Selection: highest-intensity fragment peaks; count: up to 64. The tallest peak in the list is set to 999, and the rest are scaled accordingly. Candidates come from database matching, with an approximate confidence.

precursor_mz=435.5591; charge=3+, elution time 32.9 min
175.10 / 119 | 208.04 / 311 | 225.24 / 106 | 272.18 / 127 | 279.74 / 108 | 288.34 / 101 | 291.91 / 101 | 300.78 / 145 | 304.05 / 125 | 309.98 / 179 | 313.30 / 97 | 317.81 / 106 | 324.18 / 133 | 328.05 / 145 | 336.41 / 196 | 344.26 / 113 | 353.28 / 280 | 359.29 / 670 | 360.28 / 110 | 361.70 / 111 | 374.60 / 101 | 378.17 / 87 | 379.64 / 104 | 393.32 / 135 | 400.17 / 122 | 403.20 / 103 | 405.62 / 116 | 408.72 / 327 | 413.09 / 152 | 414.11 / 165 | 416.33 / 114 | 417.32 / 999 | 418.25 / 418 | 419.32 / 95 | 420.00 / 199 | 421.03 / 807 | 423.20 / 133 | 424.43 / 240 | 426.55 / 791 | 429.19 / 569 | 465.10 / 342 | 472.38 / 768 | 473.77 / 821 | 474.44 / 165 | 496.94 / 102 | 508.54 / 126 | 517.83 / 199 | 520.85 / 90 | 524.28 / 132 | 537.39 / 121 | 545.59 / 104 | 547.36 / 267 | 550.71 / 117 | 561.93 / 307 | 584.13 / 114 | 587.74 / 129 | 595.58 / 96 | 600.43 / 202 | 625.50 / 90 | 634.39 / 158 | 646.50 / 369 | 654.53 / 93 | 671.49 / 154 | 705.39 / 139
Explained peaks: 272.18 (y(2)); 300.78 (y(5)^2+); 317.81 (b(5)^2+); 336.41 (y(6)^2+); 353.28 (b(6)^2+); 359.29 (y(3)); 360.28 (y(3) 13C); 416.33 (b(3)); 417.32 (b(7)^2+); 472.38 (y(4)); 473.77 (b(8)^2+); 600.43 (y(5)); 634.39 (b(5)); 671.49 (y(6)); 705.39 (b(6))
Top candidate: MRQSMAQLSPR
Estimated confidence: 0.99
Runners-up: -
PTMs: none
Chemical formula: C52H93N19O16S2
Bond coverage: 6 of 10
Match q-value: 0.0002
Source protein: Alpha-glucan phosphorylase (BAE27_13410, A0A1E7YJX5)
Protein positions: 682-692
Species: Acidithiobacillus caldus
Measured neutral mass: 1303.655 Da
Order not shown by the fragments: M1-Q3, S4-M5, P10-R11

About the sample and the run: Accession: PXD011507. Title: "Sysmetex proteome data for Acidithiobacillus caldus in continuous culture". Source species: Acidithiobacillus caldus. Digestion of the proteins employed trypsin. The peptide ions were fragmented by CID; the mass spectrometer was LTQ Orbitrap Elite. Low-resolution MS/MS; allow 0.5 m/z on fragment masses.